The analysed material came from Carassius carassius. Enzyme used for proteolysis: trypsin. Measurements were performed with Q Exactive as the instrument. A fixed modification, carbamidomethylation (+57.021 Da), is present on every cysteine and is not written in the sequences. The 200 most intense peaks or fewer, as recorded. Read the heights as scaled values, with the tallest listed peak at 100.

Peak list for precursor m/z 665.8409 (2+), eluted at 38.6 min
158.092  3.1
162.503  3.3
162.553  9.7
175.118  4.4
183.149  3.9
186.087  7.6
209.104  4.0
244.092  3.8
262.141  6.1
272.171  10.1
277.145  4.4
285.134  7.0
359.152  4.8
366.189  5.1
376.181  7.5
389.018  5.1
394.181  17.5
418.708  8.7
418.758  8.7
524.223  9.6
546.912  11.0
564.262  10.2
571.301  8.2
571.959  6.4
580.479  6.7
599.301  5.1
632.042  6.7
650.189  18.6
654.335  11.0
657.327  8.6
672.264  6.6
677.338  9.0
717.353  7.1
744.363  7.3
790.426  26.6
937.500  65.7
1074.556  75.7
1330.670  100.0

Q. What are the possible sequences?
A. NAAHFLLSTNDK
ID confidence: secure
Runners-up: none in contention

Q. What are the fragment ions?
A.
y2+ 262.141
y3+ 376.181
y5+ 564.262
y6+ 677.338
y7+ 790.426
y8+ 937.500
y9+ 1074.556
b2+ 186.087
b4+ 394.181
b6+ 654.335
y3-NH3+ 359.152
b5-NH3+ 524.223
a2+ 158.092
a4+ 366.189
parent-NH3++ 657.327
parent+ 1330.670
int AH 209.104
int HF 285.134